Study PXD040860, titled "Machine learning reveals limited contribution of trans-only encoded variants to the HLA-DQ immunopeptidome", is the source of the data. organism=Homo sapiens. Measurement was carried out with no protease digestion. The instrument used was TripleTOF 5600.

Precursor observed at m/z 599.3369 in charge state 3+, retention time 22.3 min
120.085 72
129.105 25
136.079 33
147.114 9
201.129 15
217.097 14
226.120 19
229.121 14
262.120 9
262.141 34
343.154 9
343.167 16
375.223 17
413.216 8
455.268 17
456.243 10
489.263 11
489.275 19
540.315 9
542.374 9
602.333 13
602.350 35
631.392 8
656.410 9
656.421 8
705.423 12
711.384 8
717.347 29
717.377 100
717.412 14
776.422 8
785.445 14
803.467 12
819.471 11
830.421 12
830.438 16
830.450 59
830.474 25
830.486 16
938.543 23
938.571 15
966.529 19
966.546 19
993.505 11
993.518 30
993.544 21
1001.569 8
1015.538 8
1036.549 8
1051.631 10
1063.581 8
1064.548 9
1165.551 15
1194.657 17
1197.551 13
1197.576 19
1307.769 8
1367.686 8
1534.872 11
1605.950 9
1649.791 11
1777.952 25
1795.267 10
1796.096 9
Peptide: FNKKLTAYLDLNLDK
Match probability: 0.99
Alternatives: nothing close
Mass error: +0.5 ppm; From protein: Integral membrane protein 2B (ITM2B, Q9Y287); Order not fixed by the main ion series: F1-N2, K3-L5
Assigned peaks:
147.114: y1+
262.120: b2+
262.141: y2+
375.223: y3+
456.243: int LDLN
489.263: y4+
540.315: b9++
602.350: y5+
631.392: b5+
711.384: b12++
717.377: y6+
803.467: b7+
830.450: y7+
938.543: a8+
966.546: b8+
993.518: y8+
1064.548: y9+
1194.657: b10+
1534.872: b13+